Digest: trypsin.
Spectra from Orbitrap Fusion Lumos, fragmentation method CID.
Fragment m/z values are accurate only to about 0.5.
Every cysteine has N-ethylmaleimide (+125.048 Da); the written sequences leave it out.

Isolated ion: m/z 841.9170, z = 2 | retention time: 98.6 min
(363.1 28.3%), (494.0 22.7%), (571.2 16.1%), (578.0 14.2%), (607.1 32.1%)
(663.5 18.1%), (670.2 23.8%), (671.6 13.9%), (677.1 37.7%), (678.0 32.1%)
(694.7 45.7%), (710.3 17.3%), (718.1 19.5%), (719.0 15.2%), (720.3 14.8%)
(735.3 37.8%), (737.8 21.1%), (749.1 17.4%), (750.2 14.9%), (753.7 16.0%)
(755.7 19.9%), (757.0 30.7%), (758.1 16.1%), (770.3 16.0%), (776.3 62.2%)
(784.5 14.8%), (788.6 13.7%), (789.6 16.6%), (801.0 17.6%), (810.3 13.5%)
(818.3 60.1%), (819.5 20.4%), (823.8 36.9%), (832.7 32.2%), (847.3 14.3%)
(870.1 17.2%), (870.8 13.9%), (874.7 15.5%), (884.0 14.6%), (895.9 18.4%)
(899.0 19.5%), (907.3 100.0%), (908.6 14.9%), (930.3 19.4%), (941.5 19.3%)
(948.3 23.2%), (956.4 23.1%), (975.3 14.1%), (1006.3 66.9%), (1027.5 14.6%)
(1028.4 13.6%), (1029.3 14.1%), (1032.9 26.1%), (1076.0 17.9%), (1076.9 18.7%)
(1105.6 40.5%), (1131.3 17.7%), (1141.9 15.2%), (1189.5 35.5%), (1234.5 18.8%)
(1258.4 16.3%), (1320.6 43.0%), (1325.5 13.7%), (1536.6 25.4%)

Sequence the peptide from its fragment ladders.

The precursor is at m/z 841.9170, its charge is 2+, and its neutral mass is 1681.819 Da.

y series (read from the C-terminus; start 19.018, water plus a proton):
y ion 363.1: +344.1 = a gap of unknown composition
y ion 494.0: +130.9 = M
y ion 607.1: +113.1 = L/I
y ion 735.3: +128.2 = K/Q
y ion 907.3: +172.0 = possibly A + T, or D + G (order not shown)
y ion 1006.3: +99.0 = V
y ion 1105.6: +99.3 = V
y ion 1234.5: +128.9 = E
Step from the final y ion to the whole peptide (MH+): 448.3 = a gap of unknown composition

We read the b series from the N-terminus, starting from a proton (1.007):
b ion 578.0: +577.0 = a gap of unknown composition
b ion 677.1: +99.1 = V
b ion 776.3: +99.2 = V
b ion 847.3: +71.0 = A
b ion 948.3: +101.0 = T
b ion 1189.5: +241.2 = possibly K/Q + L/I (order not shown)
b ion 1320.6: +131.1 = M
b ion 1536.6: +216.0 = possibly D + T, or E + S (order not shown)
What remains between the final b ion and the whole peptide (MH+, less water)? 128.2 = K/Q

That gives <gap 448.3>EVVAT(K/Q)LM<gap 216.0>(K/Q); these steps do not settle the rest. L = Leu or Ile.

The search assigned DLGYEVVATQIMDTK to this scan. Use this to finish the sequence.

448.3 = DLGY (calculated 448.196)
216.0 = DT (calculated 216.075)
Calculated mass 1681.823 Da; observed 1681.819 Da.

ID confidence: 99%
Fragment ions: 363.1 = y3+, 494.0 = y4+, 607.1 = y5+, 735.3 = y6+, 907.3 = y8+, 1006.3 = y9+, 1105.6 = y10+, 1234.5 = y11+, 784.5 = y14++, 578.0 = b5+, 677.1 = b6+, 776.3 = b7+, 847.3 = b8+, 948.3 = b9+, 1189.5 = b11+, 1320.6 = b12+, 1536.6 = b14+, 930.3 = b9-H2O+, 832.7 = precursor-H2O++